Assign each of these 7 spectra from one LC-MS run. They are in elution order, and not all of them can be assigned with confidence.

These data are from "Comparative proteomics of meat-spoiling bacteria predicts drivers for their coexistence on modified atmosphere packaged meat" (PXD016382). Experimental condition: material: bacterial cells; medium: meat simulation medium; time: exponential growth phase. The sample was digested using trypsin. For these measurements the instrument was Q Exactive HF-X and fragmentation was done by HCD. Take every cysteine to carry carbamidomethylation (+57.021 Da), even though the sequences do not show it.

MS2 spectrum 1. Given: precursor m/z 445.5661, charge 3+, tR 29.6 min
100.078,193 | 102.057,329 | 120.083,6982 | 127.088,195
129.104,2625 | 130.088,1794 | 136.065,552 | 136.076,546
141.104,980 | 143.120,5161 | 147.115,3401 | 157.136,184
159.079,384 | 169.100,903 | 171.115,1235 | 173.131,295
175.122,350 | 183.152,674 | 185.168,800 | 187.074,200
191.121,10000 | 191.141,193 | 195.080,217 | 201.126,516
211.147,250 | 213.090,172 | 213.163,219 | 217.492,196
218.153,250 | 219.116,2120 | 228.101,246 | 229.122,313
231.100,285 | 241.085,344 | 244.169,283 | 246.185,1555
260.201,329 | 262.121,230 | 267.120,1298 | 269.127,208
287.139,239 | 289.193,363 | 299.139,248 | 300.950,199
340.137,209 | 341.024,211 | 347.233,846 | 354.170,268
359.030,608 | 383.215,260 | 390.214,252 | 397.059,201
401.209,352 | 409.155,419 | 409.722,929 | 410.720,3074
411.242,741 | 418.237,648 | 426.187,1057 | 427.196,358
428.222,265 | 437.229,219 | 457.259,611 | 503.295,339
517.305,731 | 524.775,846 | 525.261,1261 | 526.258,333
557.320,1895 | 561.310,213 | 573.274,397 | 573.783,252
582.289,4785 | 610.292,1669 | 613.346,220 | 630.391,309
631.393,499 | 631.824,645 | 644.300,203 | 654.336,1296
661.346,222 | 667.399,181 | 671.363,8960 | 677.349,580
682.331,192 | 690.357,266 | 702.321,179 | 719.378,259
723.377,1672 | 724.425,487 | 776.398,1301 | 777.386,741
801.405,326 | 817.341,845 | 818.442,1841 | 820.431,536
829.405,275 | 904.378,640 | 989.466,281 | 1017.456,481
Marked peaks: 102.06: imm. E | 129.10: y1-H2O | 130.09: y1-NH3 | 143.12: a2 | 147.12: y1 | 171.12: b2 | 260.20: y2 | 347.23: y3 | 524.78: y9^2+ | 582.29: y10^2+ | 631.82: y11^2+
Ranking:
1. AVDAERETDSLK selected as M+1 (confidence 99%)

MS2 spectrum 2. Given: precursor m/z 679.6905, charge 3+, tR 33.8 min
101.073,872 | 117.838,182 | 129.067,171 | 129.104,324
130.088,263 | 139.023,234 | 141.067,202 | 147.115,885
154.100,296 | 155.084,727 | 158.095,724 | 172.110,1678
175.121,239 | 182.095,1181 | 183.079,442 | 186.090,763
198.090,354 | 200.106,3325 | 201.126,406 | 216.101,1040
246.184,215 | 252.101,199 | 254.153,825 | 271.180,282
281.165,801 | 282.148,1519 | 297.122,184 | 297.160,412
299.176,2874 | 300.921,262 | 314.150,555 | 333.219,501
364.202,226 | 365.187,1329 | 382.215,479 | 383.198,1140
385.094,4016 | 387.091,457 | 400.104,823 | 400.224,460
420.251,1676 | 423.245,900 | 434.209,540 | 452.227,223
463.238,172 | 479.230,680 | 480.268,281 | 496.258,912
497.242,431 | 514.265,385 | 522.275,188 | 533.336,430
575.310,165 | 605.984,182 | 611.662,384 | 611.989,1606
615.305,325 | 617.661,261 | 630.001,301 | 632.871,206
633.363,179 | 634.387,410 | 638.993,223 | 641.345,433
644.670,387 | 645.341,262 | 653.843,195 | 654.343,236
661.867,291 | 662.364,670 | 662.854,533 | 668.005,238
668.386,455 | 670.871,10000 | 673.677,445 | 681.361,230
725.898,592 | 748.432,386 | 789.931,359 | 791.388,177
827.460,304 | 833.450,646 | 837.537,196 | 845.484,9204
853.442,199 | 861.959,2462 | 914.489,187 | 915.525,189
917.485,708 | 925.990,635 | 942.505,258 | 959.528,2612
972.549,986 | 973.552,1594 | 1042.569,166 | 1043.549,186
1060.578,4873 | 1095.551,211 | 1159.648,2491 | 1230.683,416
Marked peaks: 101.07: imm. Q | 158.10: a2 | 175.12: y1 | 186.09: b2 | 271.18: y2-NH3 | 297.12: b3-NH3 | 314.15: b3 | 617.66: y17^3+ | 632.87: y11^2+ | 641.35: y18^3+ | 668.39: y12^2+ | 673.68: precursor-NH3^3+ | 725.90: y13^2+ | 789.93: y14^2+ | 833.45: y15^2+ | 853.44: y16-NH3^2+ | 861.96: y16^2+ | 925.99: y17^2+
Ranking:
1. NAQGSQDAHEAIRPSSVLR selected as M+1 (confidence 90%)
From protein: DNA topoisomerase 1 (topA, A0AAW9K402)
Residues: 337-355

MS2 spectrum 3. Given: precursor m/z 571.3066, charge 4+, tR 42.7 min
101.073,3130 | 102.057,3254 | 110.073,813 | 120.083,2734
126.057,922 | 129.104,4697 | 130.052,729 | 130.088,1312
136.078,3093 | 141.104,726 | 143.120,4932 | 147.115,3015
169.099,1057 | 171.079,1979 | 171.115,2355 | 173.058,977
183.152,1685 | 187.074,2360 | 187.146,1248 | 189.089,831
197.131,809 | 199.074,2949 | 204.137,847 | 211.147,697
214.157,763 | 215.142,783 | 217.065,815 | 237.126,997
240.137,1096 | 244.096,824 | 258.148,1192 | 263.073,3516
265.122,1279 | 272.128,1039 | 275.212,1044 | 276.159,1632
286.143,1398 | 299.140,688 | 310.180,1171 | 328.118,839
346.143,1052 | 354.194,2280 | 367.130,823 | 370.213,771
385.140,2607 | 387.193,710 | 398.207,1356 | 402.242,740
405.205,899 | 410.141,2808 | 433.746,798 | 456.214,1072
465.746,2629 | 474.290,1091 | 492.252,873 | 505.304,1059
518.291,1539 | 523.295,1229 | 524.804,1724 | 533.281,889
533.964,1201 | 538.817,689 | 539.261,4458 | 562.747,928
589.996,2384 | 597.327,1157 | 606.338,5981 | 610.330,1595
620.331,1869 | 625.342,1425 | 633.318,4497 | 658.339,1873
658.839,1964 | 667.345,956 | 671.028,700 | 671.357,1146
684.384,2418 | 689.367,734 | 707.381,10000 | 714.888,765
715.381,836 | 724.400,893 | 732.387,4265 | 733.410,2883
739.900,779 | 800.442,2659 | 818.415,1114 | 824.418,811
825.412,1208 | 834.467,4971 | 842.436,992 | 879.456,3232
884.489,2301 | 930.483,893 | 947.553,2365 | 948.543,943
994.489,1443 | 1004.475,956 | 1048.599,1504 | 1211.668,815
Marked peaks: 101.07: a1 | 102.06: imm. E | 120.08: imm. F | 129.10: y1-H2O | 130.09: y1-NH3 | 136.08: imm. Y | 147.12: y1 | 214.16: a2 | 299.14: int PSGG | 310.18: y2 | 354.19: y7^2+ | 398.21: int PSGGV | 492.25: int KEFS | 523.30: y5 | 610.33: y6 | 658.34: b11-H2O^2+ | 658.84: b11-H2O^2+ M+1 | 667.35: b11^2+ | 689.37: y7-H2O | 707.38: y7 | 714.89: b12-H2O^2+ | 818.42: y8-NH3 | 824.42: b7-H2O | 825.41: b7-NH3 | 842.44: b7
Ranking:
1. QLKEDEVKEFSIQPSGGVYK selected as M+1 (confidence 90%)
From protein: ATP-dependent zinc metalloprotease FtsH (ftsH, A0AAW9K6C1)
Residues: 47-66

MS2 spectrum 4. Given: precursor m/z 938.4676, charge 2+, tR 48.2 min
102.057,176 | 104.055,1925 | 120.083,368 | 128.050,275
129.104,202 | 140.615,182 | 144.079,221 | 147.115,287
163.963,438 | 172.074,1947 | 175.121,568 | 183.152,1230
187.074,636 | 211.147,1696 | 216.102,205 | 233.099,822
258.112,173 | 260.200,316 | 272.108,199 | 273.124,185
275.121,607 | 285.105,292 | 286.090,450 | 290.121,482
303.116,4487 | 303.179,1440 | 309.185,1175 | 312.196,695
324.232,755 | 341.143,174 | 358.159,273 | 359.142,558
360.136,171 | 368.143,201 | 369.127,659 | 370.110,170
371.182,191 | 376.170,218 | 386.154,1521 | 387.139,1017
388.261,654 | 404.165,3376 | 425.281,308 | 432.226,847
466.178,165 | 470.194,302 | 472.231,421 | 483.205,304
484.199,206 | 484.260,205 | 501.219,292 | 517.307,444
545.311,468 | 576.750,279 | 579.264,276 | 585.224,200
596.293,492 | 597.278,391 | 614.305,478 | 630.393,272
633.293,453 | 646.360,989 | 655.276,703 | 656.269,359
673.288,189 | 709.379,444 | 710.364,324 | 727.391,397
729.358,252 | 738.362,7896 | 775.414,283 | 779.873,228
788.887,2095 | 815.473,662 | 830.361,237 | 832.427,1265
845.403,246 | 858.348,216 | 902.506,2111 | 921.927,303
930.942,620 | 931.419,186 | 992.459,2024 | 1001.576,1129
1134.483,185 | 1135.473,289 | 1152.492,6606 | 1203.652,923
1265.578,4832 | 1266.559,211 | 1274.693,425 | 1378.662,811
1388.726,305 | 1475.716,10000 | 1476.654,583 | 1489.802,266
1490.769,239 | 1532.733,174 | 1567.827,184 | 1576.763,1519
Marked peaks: 102.06: a1 | 129.10: y1-H2O | 147.12: y1 | 258.11: b3 | 260.20: y2 | 388.26: y4 | 470.19: b5-H2O | 517.31: y5 | 585.22: b6-NH3 | 630.39: y6 | 655.28: b7-H2O | 673.29: b7 | 815.47: y8 | 902.51: y9 | 1001.58: y10 | 1203.65: y11 | 1274.69: y12 | 1388.73: y13
Ranking:
1. EAGETNAW[+15.9949]VSGQIEGALK (confidence 40%)

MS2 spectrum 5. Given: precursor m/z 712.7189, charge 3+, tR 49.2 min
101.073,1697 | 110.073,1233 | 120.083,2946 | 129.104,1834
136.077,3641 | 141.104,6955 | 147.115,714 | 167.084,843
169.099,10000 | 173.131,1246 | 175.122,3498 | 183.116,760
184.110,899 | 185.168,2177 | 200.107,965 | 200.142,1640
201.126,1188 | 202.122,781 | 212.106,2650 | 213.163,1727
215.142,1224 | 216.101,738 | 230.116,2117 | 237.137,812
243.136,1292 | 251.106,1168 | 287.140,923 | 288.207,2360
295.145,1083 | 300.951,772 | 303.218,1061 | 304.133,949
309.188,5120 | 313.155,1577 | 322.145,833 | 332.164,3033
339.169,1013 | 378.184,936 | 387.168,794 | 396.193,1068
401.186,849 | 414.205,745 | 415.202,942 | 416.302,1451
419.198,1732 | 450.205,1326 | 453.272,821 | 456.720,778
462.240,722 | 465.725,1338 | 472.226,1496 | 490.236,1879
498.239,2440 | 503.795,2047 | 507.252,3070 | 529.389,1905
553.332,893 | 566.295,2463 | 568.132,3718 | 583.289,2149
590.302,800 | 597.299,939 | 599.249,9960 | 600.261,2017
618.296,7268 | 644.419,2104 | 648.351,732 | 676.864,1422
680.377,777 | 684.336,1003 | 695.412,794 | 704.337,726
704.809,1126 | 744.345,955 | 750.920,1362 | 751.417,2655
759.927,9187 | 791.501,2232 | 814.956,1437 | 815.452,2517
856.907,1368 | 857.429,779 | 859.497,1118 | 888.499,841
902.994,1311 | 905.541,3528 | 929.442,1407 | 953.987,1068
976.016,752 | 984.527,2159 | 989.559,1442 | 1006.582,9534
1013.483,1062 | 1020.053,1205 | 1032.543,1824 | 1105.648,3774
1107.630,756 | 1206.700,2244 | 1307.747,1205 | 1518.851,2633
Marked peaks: 101.07: imm. Q | 120.08: imm. F | 136.08: imm. Y | 141.10: a2 | 169.10: b2 | 173.13: int TV-CO | 175.12: y1 | 183.12: int TV-H2O | 184.11: int PN-CO | 200.11: int AQ | 200.14: y3-NH3^2+ | 201.13: int TV | 212.11: int PN | 216.10: int NT | 251.11: int YS | 287.14: int SAQ | 295.15: int PNT-H2O | 303.22: y2 | 304.13: int AYS-H2O | 313.16: int PNT | 322.15: int AYS | 332.16: b3 | 401.19: b4-H2O | 414.21: int PNTT | 416.30: y3 | 419.20: b4 | 450.21: int YSAQ | 453.27: y7^2+ | 462.24: a5 | 472.23: b5-H2O | 490.24: b5 | 503.80: y8^2+ | 529.39: y4 | 553.33: y9^2+ | 590.30: a6 | 618.30: b6 | 644.42: y5 | 750.92: y13-H2O^2+ | 751.42: y13-NH3^2+ | 759.93: y13^2+ | 814.96: y14-H2O^2+ | 815.45: y14-NH3^2+ | 888.50: y7-NH3 | 902.99: y16^2+ | 905.54: y7 | 976.02: y17-NH3^2+ | 984.53: y17^2+ | 989.56: y8-NH3 | 1006.58: y8 | 1013.48: b10-H2O | 1020.05: y18^2+ | 1105.65: y9 | 1206.70: y10 | 1307.75: y11 | 1518.85: y13
Ranking:
1. PAYSAQPNTTVTNFDILKR (confidence 99%)
From protein: Cell cycle protein GpsB (gpsB, A0AAW9JY55)
Residues: 72-90

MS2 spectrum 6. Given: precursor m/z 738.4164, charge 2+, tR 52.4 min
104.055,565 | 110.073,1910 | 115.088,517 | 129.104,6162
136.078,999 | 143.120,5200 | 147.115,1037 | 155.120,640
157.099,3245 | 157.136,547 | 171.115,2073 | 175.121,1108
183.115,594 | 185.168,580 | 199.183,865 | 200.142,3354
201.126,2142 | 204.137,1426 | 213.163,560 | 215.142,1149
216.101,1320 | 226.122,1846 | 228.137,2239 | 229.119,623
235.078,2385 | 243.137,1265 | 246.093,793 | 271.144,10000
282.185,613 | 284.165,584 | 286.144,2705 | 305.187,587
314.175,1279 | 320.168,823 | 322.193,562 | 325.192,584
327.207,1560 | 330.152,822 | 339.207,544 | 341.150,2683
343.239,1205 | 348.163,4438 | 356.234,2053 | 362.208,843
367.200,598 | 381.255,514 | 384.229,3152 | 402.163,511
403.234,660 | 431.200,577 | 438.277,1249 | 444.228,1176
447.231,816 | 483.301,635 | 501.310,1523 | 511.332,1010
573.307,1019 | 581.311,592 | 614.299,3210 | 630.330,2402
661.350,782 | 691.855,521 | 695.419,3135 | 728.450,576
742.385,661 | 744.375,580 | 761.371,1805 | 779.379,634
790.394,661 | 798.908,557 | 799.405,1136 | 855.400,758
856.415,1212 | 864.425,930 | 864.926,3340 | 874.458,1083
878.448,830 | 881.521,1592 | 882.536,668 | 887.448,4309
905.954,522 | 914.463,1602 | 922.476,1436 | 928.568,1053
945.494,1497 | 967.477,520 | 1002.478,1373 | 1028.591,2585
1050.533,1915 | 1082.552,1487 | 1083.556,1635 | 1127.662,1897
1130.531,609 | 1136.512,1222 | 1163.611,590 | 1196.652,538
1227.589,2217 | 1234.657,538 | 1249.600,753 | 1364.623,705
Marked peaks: 104.06: imm. M | 129.10: y1-H2O | 147.12: y1 | 235.08: b2 | 284.17: b3-CH4SO | 320.17: a3 | 330.15: b3-H2O | 339.21: y7-H2O^2+ | 343.24: y3 | 348.16: b3 | 447.23: b4 | 511.33: y5 | 695.42: y7 | 881.52: y9 | 1028.59: y10 | 1127.66: y11
Ranking:
1. M[+15.9949]SIVFSVPSPAPVK selected as M+1 (confidence 99%)
From protein: 4-hydroxy-tetrahydrodipicolinate synthase (dapA, A0AAW9JYF3)
Residues: 243-256

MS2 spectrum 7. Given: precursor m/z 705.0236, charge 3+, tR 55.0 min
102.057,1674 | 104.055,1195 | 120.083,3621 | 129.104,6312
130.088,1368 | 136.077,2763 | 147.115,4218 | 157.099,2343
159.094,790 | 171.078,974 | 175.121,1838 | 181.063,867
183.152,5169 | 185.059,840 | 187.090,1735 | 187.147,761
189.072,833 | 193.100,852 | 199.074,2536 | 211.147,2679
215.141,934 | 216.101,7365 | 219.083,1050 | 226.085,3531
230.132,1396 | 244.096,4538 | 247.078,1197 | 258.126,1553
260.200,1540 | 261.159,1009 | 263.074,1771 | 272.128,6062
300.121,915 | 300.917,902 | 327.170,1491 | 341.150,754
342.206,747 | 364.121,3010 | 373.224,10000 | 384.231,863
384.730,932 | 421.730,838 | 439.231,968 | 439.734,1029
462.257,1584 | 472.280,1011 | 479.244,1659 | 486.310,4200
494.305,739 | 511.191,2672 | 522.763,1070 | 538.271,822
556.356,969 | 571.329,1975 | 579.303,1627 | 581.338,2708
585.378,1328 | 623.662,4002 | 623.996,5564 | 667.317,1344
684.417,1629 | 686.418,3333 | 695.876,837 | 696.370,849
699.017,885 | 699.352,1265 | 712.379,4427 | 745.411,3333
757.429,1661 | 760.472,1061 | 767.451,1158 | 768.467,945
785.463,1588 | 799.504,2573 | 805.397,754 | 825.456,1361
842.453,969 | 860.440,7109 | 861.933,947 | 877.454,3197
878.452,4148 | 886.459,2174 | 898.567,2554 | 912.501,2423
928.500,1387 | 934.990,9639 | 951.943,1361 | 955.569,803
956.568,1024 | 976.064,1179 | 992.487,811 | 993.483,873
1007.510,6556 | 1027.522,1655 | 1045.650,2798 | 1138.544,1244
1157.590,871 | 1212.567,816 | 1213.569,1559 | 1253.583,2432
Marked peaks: 102.06: imm. E | 104.06: imm. M | 120.08: imm. F | 129.10: y1-H2O | 130.09: y1-NH3 | 147.12: y1 | 216.10: a2 | 226.09: b2-H2O | 244.10: b2 | 260.20: y2 | 341.15: b3 | 494.31: y4 | 581.34: y5 | 623.66: y16^3+ | 624.00: y16^3+ M+1 | 699.02: precursor-NH3^3+ | 699.35: precursor-NH3^3+ M+1 | 712.38: y6 | 877.45: y15-H2O^2+ | 886.46: y15^2+ | 912.50: y8 | 934.99: y16^2+ | 1027.52: y9
Ranking:
1. NEPPKKEDFDSLMSSFIK selected as M+1 (confidence 99%)
From protein: S1 domain-containing RNA-binding protein (RAK27_04210, A0AAW9JZX4)
Residues: 125-142